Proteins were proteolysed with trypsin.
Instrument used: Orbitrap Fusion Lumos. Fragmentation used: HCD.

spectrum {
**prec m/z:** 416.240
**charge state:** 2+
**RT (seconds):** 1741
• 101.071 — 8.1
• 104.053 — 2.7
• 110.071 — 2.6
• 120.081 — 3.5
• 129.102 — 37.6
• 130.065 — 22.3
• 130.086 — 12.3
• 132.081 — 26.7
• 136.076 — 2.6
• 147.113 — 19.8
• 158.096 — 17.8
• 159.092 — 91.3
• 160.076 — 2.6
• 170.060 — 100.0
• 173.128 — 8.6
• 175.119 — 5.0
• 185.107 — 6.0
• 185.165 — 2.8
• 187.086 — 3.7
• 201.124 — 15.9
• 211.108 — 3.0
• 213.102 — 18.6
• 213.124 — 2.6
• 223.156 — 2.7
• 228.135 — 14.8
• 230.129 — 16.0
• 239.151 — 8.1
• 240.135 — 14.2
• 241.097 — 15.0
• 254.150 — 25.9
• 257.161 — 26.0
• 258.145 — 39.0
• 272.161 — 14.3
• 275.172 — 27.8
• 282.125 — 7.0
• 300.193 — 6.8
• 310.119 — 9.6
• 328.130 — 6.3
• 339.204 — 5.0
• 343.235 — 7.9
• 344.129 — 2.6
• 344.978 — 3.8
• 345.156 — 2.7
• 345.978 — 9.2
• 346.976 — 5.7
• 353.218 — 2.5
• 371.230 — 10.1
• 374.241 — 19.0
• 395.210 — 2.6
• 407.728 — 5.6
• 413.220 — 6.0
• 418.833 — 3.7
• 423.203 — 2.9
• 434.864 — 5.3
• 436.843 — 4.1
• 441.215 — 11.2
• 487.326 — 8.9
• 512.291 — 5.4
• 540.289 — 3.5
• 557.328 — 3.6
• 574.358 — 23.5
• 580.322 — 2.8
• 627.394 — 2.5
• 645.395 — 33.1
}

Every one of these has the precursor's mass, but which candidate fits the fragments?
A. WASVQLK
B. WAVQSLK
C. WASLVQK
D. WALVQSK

Best fit: C

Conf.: very strong
Fragment annotation: imm W (159.092) | y2-NH3 (258.145) | y1-H2O (129.102) | y6 (645.395) | y2 (275.172) | y2-H2O (257.161) | internal ASL-H2O (254.150) | y5 (574.358) | y1 (147.113) | y3 (374.241) | a2 (230.129) | internal ASL (272.161) | y1-NH3 (130.086) | internal ASLV (371.230) | y4 (487.326) | imm Q (101.071) | internal SLV (300.193) | precursor-NH3²⁺ (407.728) | y5-NH3 (557.328) | b3 (345.156)